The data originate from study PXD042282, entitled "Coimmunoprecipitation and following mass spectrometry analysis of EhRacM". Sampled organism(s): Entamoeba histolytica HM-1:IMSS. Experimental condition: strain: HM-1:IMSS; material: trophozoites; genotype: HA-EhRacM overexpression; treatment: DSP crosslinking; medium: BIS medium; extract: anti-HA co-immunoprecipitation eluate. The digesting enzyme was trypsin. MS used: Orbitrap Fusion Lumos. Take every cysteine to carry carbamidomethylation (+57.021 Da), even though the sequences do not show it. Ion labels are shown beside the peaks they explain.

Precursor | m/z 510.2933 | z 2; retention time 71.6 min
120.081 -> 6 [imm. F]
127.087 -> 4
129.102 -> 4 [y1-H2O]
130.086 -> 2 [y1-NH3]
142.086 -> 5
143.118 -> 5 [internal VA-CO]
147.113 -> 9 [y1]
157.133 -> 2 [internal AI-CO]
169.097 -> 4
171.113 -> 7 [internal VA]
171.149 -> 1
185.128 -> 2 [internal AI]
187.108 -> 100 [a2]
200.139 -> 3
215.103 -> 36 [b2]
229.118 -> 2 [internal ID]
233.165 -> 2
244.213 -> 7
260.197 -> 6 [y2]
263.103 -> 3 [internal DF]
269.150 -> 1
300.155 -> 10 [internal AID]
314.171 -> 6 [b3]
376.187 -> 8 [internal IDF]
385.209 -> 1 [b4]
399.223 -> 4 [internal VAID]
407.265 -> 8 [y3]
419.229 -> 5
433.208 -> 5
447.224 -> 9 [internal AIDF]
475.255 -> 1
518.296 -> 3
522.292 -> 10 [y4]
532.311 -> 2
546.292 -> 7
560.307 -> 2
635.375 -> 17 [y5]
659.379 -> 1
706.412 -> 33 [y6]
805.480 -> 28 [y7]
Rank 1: DVVAIDFIK (confident, 99%)
Calculated monoisotopic mass: 1018.5699 Da
Matched intensity: 86%
Bond coverage: 7 of 8
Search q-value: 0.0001
Order not shown by the fragments: D1-V2